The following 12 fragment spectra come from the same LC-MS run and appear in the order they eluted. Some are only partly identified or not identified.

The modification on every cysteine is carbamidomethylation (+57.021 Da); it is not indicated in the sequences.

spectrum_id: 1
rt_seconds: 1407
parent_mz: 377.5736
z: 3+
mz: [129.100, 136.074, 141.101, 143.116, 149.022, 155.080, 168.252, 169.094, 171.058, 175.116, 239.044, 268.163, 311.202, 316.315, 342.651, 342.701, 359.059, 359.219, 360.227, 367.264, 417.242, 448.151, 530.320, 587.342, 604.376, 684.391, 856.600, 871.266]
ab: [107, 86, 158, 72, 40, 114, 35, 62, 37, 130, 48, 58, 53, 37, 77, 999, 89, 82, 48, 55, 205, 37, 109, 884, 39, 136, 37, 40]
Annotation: -
Peptide call: not identified

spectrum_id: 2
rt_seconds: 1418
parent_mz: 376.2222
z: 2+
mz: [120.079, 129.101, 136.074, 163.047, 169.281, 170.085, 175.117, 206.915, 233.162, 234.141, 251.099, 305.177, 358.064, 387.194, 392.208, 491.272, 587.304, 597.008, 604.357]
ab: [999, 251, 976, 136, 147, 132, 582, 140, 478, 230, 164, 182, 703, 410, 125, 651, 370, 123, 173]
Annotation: y2 +SK = 234.141, y3 +A = 305.177, y4 +S = 392.208, y6 +IV = 604.357, y1-H2O = 129.101, a2 = 233.162, Imm-F = 120.079
Peptide call: FIVSASK - moderate; alternatively FLVSASK - very weak
These differ only by I and L, which have the same mass.

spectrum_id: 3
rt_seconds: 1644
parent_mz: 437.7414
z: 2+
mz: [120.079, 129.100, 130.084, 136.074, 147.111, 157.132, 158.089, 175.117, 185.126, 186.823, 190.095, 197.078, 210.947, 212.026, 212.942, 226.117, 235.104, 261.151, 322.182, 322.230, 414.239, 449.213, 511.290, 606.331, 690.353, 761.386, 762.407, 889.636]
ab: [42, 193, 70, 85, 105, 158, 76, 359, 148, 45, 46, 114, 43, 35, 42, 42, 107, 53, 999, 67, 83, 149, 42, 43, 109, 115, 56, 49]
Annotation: y1 +K = 147.111, y2 +N = 261.151, y4 +GM = 449.213, y6 +LQ = 690.353, y7 +A = 761.386, b2 +LA = 185.126, y1-H2O = 129.100, y1-NH3 = 130.084, a2 = 157.132
Peptide call: LALQGMNK - strong
Mods: none | Precursor error: -6.8 ppm | Order not fixed by the main ion series: L3-Q4, G5-M6

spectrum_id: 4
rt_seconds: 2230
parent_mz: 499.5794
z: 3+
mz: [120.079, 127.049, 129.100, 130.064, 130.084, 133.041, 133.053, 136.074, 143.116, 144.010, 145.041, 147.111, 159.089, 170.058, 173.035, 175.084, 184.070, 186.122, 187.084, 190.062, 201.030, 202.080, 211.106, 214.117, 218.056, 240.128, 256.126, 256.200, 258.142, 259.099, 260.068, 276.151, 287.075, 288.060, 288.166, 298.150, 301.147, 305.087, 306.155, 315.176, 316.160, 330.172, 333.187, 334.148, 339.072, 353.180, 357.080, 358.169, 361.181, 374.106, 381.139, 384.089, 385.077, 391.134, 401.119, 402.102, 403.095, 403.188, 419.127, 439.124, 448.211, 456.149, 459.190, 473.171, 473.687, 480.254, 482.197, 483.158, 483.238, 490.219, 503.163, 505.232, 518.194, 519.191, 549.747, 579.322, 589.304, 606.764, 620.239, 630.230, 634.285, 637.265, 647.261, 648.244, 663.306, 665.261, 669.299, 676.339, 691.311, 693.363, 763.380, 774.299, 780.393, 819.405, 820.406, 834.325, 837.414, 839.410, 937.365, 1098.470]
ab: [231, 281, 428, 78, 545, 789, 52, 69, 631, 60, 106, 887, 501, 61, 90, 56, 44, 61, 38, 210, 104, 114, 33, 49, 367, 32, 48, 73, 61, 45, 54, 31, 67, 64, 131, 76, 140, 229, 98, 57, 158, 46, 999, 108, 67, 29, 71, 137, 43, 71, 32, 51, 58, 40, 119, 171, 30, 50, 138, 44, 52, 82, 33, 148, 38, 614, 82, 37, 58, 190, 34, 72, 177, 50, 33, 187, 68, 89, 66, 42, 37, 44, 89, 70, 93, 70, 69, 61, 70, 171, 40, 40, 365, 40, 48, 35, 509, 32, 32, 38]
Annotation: -
Peptide call: unidentified

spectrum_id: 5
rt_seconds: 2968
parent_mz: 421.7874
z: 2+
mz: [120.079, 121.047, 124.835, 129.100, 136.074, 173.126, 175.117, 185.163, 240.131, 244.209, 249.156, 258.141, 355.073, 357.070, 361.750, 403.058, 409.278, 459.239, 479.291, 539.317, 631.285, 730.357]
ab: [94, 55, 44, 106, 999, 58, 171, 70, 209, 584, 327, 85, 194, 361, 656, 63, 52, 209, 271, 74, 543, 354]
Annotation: -
Peptide call: no reliable match

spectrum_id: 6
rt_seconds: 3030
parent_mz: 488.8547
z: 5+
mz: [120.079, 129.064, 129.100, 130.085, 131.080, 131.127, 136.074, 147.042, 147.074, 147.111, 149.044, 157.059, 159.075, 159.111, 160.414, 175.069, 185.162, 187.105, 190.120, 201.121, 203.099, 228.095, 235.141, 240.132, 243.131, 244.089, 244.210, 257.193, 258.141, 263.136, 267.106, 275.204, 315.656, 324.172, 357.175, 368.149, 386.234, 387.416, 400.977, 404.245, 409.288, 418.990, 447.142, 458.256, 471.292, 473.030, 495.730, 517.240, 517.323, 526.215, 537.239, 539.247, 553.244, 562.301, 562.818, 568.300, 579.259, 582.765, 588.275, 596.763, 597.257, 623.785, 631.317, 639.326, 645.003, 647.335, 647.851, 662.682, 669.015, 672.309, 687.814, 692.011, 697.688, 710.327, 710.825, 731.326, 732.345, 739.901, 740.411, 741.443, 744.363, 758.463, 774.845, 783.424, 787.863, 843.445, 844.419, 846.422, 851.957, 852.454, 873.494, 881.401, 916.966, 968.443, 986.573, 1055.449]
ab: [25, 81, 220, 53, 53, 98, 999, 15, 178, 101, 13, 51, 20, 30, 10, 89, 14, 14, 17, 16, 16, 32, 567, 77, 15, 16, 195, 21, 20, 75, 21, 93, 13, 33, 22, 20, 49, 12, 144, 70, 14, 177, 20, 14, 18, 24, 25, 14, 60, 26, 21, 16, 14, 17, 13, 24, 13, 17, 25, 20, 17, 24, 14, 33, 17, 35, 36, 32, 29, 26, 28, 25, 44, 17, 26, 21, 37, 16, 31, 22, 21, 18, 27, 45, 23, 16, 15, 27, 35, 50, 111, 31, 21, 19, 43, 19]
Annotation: y1 +K = 147.111, y2 +K = 275.204, y3 +E = 404.245, y4 +I = 517.323, y6 +QL = 758.463, y7 +D = 873.494, y8 +I = 986.573, y11++ +GNH = 647.851, y14++ +SAI = 783.424, y15++ +H = 851.957, y15+++ = 568.300, y17+++ +TE = 645.003, y19+++ +SA = 697.688, b2 +YV = 263.136, y1-H2O = 129.100, y1-NH3 = 130.085, y2-H2O = 257.193, y3-H2O = 386.234, y6-NH3 = 741.443, y15-NH3++ = 843.445, a2 = 235.141, internal SA-CO = 131.080, internal SS-CO = 147.074, internal SS-H2O = 157.059, internal SA = 159.075, internal VS-CO = 159.111, internal SS = 175.069, internal VS = 187.105, internal EK-H2O = 240.132, internal IE = 243.131, internal DQ = 244.089, internal EK = 258.141, internal EH = 267.106, internal TEH = 368.149, Imm-Y = 136.074, y15++ isotope = 852.454
Peptide call: YVSSATEHSAIGNHIDQLIEKK - very strong
Mods: none | Precursor error: -0.9 ppm | Order not fixed by the main ion series: Y1-V2, S4-A5, T6-E7, S9-I11, G12-H14, Q17-L18

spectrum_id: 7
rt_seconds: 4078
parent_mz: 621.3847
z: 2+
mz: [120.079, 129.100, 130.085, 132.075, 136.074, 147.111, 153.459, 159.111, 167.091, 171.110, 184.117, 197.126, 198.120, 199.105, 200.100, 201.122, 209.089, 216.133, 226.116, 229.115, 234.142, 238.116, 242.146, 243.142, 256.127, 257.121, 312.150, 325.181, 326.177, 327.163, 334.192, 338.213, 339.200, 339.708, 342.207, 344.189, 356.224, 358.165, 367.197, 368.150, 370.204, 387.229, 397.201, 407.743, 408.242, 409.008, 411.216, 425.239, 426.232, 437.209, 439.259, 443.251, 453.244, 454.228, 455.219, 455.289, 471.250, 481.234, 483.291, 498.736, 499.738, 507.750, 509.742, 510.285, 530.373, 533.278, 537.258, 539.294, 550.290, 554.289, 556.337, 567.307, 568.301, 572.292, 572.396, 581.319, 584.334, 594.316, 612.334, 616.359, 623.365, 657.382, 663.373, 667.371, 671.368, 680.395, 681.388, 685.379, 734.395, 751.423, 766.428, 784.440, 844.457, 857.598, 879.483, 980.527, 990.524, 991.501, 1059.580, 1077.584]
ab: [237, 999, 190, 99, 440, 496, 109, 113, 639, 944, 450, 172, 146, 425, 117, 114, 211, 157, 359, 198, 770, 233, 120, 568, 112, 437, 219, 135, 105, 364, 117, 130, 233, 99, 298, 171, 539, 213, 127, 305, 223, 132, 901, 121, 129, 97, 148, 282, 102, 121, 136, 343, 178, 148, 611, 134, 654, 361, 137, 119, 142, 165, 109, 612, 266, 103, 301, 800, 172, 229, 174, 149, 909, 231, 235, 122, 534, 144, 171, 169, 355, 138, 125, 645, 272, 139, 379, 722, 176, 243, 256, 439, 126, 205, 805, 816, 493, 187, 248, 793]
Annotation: -
Peptide call: unidentified

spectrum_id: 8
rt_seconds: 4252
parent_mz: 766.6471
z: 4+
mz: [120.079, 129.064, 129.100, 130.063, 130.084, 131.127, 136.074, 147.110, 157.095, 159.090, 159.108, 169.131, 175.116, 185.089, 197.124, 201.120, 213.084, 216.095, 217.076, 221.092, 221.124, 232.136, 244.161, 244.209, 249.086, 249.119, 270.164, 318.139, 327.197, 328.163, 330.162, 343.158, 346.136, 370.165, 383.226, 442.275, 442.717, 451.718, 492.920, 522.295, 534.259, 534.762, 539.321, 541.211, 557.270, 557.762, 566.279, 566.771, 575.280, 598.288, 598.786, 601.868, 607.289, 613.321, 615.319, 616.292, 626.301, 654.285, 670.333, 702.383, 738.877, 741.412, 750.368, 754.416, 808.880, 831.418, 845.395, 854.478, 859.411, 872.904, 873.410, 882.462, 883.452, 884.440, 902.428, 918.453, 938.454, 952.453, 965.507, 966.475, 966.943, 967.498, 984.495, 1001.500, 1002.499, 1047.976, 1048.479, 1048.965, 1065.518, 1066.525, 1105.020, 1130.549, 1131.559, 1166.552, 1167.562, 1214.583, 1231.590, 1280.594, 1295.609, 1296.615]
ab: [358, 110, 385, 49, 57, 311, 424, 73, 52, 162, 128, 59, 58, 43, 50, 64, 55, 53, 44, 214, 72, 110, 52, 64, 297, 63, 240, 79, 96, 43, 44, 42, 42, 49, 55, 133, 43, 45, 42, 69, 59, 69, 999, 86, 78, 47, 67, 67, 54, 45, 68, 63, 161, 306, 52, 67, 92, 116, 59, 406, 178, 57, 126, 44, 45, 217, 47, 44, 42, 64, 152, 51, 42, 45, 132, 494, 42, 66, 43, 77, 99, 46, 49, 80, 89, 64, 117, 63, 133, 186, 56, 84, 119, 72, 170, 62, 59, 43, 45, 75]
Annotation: -
Peptide call: unknown

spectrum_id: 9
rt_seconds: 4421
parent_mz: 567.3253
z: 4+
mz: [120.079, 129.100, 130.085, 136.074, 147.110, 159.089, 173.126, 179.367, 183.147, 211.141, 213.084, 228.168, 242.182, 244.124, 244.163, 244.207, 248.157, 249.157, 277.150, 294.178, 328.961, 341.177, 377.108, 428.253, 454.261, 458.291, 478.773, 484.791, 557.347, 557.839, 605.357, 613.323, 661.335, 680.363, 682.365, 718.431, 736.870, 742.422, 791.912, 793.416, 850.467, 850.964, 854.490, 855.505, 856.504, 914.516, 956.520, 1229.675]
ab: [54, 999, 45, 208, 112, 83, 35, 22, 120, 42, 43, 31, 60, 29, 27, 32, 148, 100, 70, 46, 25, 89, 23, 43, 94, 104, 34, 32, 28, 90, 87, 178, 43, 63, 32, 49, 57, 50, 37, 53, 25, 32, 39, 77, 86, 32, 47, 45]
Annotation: y1 +K = 147.110, y2 +T = 248.157, y4 +PI = 458.291, y5 +F = 605.357, y6 +L = 718.431, y7 +H = 855.505, y7++ = 428.253, y8++ +T = 478.773, y11 +SSV = 1229.675, y13++ +DQ = 736.870, y14++ +L = 793.416, y18+++ = 680.363, b2 +KV = 228.168, y1-H2O = 129.100, y1-NH3 = 130.085, y5-H2O++ = 294.178, b2-NH3 = 211.141, internal PDK = 341.177, internal PDKL = 454.261, internal PDKLLD = 682.365, Imm-F = 120.079
Peptide call: KVPDKLLDQSSVTHLFPITK - strong
Mods: none | Precursor error: -0.5 ppm | Order not fixed by the main ion series: K1-V2, P3-L6, D8-Q9, S10-V12, P17-I18

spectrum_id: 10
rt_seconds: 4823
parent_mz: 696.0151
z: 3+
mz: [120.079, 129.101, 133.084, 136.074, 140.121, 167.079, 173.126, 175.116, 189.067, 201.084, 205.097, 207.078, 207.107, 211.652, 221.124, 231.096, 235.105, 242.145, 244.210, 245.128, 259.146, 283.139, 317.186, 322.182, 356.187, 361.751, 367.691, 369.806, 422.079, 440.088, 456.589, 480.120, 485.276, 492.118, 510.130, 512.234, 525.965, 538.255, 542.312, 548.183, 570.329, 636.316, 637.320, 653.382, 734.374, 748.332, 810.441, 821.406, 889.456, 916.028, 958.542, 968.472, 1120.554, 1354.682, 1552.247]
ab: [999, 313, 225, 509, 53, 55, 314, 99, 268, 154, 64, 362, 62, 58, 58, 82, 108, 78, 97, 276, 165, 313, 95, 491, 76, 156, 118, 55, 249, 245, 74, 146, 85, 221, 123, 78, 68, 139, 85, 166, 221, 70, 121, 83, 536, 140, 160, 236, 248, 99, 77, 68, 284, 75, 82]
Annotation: -
Peptide call: none found

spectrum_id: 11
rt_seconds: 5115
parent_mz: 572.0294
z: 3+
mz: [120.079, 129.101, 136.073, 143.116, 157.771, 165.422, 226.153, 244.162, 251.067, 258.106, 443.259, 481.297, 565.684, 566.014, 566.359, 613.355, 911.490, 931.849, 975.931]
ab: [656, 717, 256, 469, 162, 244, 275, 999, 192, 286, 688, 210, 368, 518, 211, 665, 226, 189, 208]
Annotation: -
Peptide call: none found

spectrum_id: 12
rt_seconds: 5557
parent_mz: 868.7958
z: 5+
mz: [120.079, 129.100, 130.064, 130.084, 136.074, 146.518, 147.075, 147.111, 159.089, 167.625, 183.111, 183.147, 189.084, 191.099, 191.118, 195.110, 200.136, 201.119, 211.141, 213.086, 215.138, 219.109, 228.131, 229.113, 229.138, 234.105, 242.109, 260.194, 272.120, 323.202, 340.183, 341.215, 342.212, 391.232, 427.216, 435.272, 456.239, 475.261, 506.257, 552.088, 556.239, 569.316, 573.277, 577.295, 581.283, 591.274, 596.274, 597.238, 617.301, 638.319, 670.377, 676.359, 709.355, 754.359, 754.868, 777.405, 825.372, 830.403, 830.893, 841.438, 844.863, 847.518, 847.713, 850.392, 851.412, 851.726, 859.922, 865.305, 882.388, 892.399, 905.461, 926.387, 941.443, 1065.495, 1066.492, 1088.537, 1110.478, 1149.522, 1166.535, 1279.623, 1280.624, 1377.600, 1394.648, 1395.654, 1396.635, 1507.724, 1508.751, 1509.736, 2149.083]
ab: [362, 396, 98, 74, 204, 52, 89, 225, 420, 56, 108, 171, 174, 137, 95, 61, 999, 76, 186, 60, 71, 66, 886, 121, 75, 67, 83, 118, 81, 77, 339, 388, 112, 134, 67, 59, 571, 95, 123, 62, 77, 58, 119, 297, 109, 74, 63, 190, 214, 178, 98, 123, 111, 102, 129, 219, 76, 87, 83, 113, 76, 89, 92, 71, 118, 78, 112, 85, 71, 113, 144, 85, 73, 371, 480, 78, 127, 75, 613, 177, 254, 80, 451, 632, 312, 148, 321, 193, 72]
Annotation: -
Peptide call: none found

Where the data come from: The sample was sourced from Arabidopsis thaliana. Protease used: trypsin. Peptides were fragmented with HCD and the spectra were recorded on Orbitrap Exploris 480.